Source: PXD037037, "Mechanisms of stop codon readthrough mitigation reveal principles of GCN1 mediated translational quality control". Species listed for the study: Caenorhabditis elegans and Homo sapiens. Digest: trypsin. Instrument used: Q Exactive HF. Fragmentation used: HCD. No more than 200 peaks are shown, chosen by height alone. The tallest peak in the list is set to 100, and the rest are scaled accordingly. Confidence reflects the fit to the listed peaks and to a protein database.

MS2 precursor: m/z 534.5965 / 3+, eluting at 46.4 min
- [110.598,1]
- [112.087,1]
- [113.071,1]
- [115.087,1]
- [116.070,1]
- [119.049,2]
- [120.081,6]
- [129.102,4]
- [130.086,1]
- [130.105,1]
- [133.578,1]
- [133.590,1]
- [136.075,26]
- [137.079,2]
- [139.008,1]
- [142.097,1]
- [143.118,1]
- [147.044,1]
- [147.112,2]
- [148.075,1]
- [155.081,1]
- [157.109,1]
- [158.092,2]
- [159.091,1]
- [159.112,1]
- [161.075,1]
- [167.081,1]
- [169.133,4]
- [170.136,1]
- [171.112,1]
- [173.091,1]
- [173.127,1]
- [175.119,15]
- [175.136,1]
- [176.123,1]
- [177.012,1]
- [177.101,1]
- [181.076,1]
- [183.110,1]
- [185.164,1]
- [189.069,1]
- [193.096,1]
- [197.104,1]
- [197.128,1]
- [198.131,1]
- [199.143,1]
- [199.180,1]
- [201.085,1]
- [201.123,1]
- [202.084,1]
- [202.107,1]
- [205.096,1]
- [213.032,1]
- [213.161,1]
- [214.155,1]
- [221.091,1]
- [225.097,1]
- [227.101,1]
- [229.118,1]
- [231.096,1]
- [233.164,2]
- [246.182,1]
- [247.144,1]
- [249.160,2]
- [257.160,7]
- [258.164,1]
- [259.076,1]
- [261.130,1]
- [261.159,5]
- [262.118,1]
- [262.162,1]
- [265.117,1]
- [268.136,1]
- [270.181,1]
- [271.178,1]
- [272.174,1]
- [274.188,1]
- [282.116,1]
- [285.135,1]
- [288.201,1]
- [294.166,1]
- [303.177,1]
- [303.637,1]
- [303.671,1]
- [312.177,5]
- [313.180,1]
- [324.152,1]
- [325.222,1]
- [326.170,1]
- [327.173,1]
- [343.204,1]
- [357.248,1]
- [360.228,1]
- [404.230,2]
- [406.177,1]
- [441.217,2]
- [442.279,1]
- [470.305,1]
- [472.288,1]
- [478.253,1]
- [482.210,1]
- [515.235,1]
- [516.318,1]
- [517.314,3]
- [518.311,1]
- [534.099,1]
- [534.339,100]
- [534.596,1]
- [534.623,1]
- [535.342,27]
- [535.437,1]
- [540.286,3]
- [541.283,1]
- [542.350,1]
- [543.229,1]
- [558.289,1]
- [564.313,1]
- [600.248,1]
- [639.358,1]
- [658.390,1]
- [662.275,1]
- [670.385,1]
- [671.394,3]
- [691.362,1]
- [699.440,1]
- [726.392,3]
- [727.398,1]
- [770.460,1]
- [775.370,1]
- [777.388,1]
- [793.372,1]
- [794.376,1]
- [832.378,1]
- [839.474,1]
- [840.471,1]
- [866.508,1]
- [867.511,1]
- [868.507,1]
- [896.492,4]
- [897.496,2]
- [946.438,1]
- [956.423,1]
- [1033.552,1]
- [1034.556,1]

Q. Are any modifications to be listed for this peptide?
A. Modifications to report: none.

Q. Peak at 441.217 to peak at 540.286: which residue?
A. The gap is 99.069, which matches valine (V), residue mass 99.068.

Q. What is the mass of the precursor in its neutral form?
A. Neutral mass: 1600.768 Da; formula: (m/z − 1.00728) × 3.

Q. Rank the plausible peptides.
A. YGFNSHGLSVVEHR
Certainty: very strong, 99%
Close rivals: nothing close

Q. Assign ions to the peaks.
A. 175.119 [y1], 312.177 [y2], 441.217 [y3], 540.286 [y4], 639.358 [y5], 726.392 [y6], 839.474 [y7], 896.492 [y8], 1033.552 [y9], 691.362 [y12 2+], 221.091 [b2], 482.210 [b4], 157.109 [y1-H2O], 158.092 [y1-NH3], 294.166 [y2-H2O], 193.096 [a2], 534.596 [p 3+], 143.118 [internal GL-CO], 171.112 [internal GL], 173.127 [internal LS-CO], 177.101 [internal GF-CO], 197.104 [internal SH-CO], 199.143 [internal VV], 201.123 [internal LS], 202.084 [internal NS], 205.096 [internal GF], 225.097 [internal SH], 229.118 [internal VE], 262.118 [internal FN], 112.087 [imm(R-NH3)], 120.081 [imm(F)], 136.075 [imm(Y)], 137.079 [imm(Y) iso1], 176.123 [y1 iso1], 313.180 [y2 iso1], 727.398 [y6 iso1], 840.471 [y7 iso1], 897.496 [y8 iso1], 1034.556 [y9 iso1]